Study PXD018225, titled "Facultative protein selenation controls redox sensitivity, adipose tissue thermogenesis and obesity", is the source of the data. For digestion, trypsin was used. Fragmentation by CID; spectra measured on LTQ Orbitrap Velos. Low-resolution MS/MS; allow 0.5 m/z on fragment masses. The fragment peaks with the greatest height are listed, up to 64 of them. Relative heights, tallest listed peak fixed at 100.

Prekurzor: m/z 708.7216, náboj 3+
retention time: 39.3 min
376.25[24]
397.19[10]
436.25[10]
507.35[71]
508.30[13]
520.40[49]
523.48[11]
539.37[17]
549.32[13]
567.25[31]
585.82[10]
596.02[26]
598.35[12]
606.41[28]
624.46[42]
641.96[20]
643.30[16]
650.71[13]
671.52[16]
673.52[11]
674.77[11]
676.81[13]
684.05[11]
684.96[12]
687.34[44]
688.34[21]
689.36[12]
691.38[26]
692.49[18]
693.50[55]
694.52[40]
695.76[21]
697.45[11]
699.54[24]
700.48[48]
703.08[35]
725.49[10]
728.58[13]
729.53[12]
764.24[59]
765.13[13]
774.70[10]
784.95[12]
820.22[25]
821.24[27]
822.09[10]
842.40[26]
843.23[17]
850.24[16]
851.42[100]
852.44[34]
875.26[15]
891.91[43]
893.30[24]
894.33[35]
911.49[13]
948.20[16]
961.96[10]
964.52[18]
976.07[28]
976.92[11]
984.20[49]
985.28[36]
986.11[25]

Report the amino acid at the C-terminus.
The residue is arginine (R).

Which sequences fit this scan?
[+229.1629]-LVNGASANEGRVEIFYR - 0.95

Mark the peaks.
b13(2+) = 764.24; y8(2+) = 520.40; y16(2+) = 891.91; b15(2+) = 894.33; prec-H2O(3+) = 703.08; b7 or y15(2+) = 842.40; b12(2+) = 699.54; y10(2+) = 641.96; y7-H2O = 964.52; b3-NH3 = 539.37; y14(2+) = 784.95; y4 = 598.35

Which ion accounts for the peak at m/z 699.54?
At m/z 699.54 the ion is b12(2+), which denotes the first 12 residues (LVNGASANEGRV), charge 2+.